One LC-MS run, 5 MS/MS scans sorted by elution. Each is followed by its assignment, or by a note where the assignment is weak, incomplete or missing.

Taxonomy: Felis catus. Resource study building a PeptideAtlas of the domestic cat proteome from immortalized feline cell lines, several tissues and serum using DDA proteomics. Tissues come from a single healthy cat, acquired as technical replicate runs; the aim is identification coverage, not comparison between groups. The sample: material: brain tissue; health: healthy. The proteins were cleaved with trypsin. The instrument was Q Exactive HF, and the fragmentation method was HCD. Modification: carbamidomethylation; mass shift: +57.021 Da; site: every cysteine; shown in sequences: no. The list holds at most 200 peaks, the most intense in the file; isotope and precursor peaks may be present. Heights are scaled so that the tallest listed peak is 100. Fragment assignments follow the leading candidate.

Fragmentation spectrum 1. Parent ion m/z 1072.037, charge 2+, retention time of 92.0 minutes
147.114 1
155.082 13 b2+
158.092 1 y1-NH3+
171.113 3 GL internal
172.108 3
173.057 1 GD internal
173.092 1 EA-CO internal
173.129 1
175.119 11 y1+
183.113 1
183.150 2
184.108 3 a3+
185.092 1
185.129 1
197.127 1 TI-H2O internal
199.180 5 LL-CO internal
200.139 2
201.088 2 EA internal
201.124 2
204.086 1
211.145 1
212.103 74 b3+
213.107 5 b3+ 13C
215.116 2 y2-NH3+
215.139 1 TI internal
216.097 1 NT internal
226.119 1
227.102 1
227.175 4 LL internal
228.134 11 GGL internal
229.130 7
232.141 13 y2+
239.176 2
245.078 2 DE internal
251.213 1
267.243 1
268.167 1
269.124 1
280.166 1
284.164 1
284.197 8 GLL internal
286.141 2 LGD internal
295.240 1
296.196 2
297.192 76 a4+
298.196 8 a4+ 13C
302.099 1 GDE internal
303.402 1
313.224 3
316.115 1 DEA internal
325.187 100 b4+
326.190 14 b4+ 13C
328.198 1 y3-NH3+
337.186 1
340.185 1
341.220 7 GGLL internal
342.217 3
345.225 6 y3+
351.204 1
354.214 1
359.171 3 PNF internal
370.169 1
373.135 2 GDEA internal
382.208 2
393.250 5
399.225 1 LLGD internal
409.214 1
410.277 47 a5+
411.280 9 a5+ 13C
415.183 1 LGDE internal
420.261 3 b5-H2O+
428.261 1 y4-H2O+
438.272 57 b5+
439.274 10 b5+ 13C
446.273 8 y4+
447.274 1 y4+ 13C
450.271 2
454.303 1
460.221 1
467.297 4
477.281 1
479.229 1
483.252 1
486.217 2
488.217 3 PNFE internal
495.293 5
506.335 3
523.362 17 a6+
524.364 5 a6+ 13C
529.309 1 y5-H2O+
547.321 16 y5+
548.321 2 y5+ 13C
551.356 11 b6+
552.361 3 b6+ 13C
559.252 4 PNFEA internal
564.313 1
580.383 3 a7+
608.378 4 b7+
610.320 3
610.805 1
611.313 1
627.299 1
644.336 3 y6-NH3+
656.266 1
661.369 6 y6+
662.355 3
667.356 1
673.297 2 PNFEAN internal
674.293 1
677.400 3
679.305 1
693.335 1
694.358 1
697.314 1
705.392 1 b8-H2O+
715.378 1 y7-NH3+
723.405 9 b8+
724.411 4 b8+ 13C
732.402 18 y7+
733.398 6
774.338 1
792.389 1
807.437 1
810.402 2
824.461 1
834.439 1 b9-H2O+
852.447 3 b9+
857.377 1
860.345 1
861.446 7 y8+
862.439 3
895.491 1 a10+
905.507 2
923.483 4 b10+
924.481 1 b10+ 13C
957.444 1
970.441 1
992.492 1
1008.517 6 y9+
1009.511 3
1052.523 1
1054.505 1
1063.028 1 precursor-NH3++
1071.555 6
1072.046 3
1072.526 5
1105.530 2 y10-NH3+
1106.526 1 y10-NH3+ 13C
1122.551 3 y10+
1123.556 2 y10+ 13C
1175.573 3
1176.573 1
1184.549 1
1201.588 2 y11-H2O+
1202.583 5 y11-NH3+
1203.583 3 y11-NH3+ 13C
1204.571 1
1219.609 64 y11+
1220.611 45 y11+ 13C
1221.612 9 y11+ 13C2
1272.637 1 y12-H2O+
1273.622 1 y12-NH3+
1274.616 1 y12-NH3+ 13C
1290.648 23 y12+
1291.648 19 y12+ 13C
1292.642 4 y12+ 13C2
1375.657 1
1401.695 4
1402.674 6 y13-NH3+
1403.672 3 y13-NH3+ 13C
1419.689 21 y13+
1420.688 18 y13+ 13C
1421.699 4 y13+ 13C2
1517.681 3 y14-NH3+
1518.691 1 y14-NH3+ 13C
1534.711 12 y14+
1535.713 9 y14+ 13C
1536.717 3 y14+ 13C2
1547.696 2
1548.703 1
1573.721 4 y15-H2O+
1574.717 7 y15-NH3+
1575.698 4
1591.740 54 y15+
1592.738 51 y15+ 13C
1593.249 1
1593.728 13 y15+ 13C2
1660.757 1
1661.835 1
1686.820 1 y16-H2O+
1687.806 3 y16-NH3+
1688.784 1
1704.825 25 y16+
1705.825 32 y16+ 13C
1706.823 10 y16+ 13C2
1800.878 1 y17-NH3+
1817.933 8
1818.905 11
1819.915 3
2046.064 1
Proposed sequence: PGGLLLGDEAPNFEANTTIGR picked at isotope +1
Confidence: fairly confident, 90%
Alternative assignments: n/a
Modifications: none
Matched intensity: 86%
Observed mass: 2142.059 Da (M+1 peak)

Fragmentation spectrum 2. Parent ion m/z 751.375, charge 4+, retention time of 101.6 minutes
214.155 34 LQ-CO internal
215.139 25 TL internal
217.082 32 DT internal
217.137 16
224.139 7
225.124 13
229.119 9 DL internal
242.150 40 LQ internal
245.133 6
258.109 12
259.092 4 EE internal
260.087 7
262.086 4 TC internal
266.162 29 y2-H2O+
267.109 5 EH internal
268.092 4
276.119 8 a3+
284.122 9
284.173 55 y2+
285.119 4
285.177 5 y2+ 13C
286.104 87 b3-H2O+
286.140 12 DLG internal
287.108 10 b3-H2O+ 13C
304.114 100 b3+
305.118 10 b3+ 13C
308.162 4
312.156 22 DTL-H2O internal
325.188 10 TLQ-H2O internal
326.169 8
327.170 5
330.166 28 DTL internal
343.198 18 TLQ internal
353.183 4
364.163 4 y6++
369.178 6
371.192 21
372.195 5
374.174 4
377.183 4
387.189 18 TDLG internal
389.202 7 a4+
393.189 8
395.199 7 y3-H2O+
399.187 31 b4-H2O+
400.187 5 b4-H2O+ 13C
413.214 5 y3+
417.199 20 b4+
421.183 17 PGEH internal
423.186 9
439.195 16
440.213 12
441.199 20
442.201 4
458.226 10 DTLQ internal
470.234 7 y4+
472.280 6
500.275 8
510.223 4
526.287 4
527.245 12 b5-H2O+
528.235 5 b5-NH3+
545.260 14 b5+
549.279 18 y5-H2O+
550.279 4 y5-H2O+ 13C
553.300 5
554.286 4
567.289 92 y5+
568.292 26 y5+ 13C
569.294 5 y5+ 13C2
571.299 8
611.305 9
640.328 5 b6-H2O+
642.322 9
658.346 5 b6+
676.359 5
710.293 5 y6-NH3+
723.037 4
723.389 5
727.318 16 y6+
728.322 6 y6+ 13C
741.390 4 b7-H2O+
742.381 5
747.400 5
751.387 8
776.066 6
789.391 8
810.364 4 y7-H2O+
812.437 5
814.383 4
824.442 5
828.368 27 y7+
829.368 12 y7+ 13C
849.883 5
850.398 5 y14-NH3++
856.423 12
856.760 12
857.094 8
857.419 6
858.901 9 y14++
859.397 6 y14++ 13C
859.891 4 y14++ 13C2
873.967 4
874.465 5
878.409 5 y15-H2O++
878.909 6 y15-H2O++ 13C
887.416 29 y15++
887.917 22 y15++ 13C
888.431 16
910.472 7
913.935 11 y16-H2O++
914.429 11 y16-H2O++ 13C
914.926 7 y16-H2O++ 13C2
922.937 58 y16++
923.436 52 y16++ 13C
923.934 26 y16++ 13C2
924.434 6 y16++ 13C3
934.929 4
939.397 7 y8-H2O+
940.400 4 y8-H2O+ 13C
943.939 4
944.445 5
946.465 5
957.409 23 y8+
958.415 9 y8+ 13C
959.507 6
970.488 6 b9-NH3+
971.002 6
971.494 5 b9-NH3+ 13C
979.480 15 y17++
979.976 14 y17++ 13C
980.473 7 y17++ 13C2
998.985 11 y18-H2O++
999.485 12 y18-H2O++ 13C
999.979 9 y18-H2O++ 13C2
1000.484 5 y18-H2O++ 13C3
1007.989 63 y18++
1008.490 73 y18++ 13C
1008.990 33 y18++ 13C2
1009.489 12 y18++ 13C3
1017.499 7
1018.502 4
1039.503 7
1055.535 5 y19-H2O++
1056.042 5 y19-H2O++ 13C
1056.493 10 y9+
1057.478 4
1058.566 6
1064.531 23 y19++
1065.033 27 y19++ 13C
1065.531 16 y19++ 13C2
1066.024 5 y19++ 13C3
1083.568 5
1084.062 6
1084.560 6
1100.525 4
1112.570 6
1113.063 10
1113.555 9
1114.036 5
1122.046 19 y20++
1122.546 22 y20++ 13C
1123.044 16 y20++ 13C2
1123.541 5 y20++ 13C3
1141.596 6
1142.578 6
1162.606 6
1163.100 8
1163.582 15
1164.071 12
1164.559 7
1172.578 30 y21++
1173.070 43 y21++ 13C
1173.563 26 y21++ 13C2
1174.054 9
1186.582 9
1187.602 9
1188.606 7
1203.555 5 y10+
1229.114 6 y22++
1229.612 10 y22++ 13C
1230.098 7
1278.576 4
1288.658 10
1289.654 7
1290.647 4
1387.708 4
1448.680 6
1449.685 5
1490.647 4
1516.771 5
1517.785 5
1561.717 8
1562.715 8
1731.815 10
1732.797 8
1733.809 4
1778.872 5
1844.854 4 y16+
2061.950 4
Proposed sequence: SDTLQITDLGIAGVREEFVETCPGEHK picked at isotope +1
Confidence: confident, 99%
Alternative assignments: n/a
Modifications: only the fixed ones
Matched intensity: 71%
Observed mass: 3001.471 Da (M+1 peak)

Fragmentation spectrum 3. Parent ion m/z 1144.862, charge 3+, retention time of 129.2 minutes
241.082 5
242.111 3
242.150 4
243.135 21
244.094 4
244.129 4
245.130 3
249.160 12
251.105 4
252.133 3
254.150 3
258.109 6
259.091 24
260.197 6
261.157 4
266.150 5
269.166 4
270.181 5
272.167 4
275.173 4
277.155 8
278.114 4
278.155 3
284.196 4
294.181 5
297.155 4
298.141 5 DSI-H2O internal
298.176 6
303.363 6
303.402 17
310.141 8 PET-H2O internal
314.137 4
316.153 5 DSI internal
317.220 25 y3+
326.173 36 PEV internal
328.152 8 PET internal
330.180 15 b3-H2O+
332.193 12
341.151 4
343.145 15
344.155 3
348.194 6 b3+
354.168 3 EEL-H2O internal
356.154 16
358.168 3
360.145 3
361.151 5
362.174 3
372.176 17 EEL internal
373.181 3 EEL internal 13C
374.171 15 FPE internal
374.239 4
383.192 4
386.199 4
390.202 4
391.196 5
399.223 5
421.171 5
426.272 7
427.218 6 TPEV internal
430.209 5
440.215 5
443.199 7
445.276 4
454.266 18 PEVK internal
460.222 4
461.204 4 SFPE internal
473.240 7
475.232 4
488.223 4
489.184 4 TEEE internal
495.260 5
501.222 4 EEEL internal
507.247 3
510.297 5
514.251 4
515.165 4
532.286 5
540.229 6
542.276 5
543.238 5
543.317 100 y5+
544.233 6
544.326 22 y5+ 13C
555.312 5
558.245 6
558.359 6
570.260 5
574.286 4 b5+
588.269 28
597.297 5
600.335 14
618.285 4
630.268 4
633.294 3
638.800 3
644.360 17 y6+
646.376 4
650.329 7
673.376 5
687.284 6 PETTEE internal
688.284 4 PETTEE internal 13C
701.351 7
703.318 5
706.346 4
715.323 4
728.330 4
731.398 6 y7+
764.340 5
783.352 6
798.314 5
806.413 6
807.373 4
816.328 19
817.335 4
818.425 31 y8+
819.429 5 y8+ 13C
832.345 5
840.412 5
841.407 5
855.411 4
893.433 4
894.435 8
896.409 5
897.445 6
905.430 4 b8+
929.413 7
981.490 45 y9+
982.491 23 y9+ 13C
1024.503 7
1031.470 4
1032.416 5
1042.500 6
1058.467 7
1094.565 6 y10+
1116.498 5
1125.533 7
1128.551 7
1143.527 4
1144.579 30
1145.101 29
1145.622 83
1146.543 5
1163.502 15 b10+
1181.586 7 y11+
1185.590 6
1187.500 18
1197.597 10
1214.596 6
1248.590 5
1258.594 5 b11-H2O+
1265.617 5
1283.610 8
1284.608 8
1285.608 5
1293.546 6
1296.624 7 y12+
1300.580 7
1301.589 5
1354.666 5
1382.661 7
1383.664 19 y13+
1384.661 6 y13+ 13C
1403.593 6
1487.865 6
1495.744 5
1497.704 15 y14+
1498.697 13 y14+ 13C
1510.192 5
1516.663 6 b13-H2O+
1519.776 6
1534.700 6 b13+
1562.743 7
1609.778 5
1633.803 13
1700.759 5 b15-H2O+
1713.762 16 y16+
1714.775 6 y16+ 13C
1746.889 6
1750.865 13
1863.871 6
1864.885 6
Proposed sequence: ISFPETTEEELEEIASENSDSIYSSTPEVKA picked at isotope +1
Confidence: confident, 98%
Alternative assignments: n/a
Modifications: none
Matched intensity: 37%
Observed mass: 3431.564 Da (M+1 peak)

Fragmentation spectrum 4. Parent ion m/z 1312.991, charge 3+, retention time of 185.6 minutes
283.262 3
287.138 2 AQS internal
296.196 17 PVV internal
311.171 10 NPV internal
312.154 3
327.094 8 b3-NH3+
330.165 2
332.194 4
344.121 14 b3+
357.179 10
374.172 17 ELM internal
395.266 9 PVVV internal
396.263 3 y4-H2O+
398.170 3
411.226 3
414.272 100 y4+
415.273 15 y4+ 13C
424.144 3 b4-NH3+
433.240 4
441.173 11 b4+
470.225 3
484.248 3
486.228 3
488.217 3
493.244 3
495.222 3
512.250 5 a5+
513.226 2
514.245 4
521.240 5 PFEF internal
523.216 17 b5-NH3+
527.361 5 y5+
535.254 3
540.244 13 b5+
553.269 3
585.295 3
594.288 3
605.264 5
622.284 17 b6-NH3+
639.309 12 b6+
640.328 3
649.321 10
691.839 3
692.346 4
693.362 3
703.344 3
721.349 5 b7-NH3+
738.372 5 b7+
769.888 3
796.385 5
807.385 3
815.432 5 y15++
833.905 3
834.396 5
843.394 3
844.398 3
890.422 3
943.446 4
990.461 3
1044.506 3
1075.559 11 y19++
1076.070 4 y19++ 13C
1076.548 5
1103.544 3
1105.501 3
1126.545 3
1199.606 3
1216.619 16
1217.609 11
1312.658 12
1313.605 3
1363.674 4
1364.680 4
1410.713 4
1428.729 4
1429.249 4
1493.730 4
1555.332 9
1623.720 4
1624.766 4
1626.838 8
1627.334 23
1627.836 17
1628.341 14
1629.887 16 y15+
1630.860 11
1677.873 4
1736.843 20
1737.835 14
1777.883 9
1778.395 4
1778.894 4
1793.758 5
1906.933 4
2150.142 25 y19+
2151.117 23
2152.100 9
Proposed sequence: DNNPVVVLEN(deam)ELMYGVPFEFPSEAQSKDFLIPIGK
Confidence: tentative, 45%
Alternative assignments: DNNPVVVLENELMYGVPFEFPSEAQSKDFLIPIGK picked at isotope +1 (tentative, 45%)
Observed mass: 3935.951 Da

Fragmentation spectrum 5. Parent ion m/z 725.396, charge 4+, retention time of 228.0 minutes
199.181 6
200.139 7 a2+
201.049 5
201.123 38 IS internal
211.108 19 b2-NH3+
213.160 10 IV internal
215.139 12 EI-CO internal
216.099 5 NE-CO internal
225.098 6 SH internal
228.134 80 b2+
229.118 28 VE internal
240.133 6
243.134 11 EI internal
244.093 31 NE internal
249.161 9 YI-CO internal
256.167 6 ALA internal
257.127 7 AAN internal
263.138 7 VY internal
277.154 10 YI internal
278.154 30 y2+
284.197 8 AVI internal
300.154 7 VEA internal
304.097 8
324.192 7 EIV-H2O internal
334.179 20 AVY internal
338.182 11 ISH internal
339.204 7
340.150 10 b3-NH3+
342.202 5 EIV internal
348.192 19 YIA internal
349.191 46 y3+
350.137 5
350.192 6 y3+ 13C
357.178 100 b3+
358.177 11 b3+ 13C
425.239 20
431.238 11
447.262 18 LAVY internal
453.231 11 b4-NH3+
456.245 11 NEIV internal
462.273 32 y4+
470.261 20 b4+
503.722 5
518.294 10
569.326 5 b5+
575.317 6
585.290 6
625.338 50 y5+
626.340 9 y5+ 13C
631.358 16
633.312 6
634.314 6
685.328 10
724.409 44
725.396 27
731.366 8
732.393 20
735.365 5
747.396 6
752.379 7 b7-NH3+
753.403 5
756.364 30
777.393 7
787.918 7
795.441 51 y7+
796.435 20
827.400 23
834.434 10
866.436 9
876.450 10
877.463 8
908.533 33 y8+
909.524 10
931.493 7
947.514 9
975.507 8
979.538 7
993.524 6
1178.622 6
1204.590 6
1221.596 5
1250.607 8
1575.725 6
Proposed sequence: LNEIVEAANAVISHIDQTALAVYIAMK picked at isotope +1
Confidence: leaning, 70%
Alternative assignments: LNEIVEAANAVISHIDQ(deam)TALAVYIAMK (doubtful, 10%); LNEIVEAAN(deam)AVISHIDQTALAVYIAMK (doubtful, 5%)
Observed mass: 2897.555 Da (M+1 peak)